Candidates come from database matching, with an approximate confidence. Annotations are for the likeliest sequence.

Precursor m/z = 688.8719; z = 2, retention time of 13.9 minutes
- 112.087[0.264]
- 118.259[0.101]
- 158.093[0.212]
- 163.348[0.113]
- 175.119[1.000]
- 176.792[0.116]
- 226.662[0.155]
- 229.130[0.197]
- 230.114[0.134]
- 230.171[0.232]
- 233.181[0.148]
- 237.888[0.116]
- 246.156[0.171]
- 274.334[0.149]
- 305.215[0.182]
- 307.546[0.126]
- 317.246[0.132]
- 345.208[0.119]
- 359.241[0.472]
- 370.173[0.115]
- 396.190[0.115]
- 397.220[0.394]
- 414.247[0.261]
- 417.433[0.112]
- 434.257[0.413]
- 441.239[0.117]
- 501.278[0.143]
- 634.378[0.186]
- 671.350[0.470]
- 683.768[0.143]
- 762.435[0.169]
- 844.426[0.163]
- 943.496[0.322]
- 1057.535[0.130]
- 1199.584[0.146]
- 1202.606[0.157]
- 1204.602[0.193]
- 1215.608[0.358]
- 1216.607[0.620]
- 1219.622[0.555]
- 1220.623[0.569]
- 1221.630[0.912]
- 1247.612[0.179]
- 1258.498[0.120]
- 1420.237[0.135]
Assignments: 175.119: y_1 +R; 246.156: y_2 +A; 414.247: y_4 +PA; 501.278: y_5 +S; 844.426: y_8 +TQN; 943.496: y_9 +V; 434.257: b_1 +(tmtpro)-E; 634.378: b_3 +VT; 762.435: b_4 +Q; 158.093: y_1-NH3; 229.130: y_2-NH3; 397.220: y_4-NH3; 370.173: internal NSPA; 112.087: immonium R-NH3; 305.215: whole tag
Proposed peptide: (tmtpro)-EVTQNSPAAR (confident)
Calculated mass: 1375.7380 Da | Precursor mass error: -6.4 ppm | Share of listed intensity explained: 37% | Cleavages seen: 8 of 9 | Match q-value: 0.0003 | Source protein: Neuroblast differentiation-associated protein AHNAK (AHNAK, Q09666) | Species: Homo sapiens | Peptide ends: one end was not made by the enzyme

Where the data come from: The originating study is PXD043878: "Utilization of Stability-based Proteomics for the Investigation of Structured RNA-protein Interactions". The sample originates from Homo sapiens. Experimental condition: strain: LNCaP; material: nuclear lysate. For digestion, trypsin was used. Setup: Orbitrap Exploris 480, HCD.